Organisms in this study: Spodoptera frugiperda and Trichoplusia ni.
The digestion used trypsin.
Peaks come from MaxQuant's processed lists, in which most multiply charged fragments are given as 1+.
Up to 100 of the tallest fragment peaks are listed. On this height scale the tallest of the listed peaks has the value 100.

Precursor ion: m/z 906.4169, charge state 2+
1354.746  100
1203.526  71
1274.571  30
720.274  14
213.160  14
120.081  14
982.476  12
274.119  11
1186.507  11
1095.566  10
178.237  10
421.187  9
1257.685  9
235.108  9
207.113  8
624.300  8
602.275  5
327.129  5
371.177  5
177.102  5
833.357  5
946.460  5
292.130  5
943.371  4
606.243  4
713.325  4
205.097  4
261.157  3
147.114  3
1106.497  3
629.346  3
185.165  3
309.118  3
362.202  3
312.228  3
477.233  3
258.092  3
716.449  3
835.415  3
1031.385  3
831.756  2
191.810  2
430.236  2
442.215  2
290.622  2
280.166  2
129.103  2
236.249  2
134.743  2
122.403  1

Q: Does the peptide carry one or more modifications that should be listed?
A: The answer is yes: carbamidomethylation on C8.

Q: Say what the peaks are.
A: y1 147.11 | y2 261.16 | y5 606.24 | y6 720.27 | y7 833.36 | y8 946.46 | y9 1106.50 | y10 1203.53 | y10++ 602.28 | y11 1274.57 | b2 205.10 | b3 292.13 | y1-H2O 129.10 | y10-NH3 1186.51 | b3-H2O 274.12 | b4-H2O 421.19 | a2 177.10 | int FS-CO 207.11 | int FS 235.11 | int PC(+57.02) 258.09 | int PC(+57.02)L 371.18 | int APC(+57.02)L 442.22 | imm. F 120.08

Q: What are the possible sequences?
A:
* GFSFVAPC(+57.02)LLNDDDNK (secure)

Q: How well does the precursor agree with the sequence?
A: The error is -0.2 ppm, given a calculated m/z of 906.4171.

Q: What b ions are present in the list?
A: b2 and b3.